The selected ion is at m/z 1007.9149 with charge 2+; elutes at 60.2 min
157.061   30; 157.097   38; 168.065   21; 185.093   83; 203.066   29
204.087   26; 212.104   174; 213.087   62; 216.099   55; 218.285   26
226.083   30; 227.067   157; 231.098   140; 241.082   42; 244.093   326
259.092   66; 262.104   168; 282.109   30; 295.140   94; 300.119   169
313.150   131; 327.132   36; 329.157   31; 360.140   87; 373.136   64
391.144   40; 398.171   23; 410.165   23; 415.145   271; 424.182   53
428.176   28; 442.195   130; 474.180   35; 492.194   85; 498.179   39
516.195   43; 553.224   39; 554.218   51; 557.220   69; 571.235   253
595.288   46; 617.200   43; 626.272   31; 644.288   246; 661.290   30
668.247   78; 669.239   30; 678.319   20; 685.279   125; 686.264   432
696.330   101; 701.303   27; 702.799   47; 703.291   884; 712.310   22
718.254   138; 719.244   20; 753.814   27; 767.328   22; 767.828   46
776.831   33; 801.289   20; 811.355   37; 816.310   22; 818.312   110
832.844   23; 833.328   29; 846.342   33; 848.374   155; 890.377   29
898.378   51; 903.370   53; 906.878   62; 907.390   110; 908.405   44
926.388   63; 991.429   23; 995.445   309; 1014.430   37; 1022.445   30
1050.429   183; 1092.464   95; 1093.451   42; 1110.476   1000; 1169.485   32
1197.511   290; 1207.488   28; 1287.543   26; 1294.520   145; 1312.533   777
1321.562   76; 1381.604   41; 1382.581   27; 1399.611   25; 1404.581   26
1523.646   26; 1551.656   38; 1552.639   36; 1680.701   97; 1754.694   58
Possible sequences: {"SDPSDDTKGFFDPNTEEN": "very high"}
PTMs: none; Chemical formula: C84H119N21O37; Monoisotopic mass: 2013.8076 Da; Mass error: +3.8 ppm; Source protein: Desmoplakin (DSP, P15924); Protein positions: 2406-2423; Neutral mass: 2013.815 Da
Annotation:
262.104: y2+
391.144: y3+
492.194: y4+
703.291: y6+
818.312: y7+
1169.485: y10+
906.878: y16++
203.066: b2+
300.119: b3+
617.200: b6+
718.254: b7+
846.342: b8+
903.370: b9+
1050.429: b10+
1197.511: b11+
1312.533: b12+
1523.646: b14+
244.093: y2-H2O+
373.136: y3-H2O+
474.180: y4-H2O+
685.279: y6-H2O+
686.264: y6-NH3+
801.289: y7-NH3+
1381.604: y12-NH3+
898.378: y16-NH3++
282.109: b3-H2O+
1294.520: b12-H2O+
753.814: b14-NH3++
1022.445: a10+
157.097: internal PS-CO
185.093: internal PS
212.104: internal PN
213.087: internal DP
216.099: internal NT
231.098: internal TE
241.082: internal EE-H2O
259.092: internal EE
295.140: internal PNT-H2O
313.150: internal PNT
327.132: internal DPN
360.140: internal TEE
415.145: internal DPSD
428.176: internal DPNT
442.195: internal PNTE
516.195: internal PSDDT
571.235: internal PNTEE
644.288: internal PSDDTK

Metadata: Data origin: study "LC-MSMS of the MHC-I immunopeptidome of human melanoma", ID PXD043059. The sample under study is from Homo sapiens. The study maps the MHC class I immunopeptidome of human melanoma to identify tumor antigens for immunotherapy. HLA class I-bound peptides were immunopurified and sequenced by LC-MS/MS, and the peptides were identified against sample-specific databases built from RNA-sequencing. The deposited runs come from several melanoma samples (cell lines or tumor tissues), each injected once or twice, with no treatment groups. Recorded for this sample: extract: MHC class I immunoprecipitated peptides. Undigested sample; no protease applied. Which instrument? orbitrap.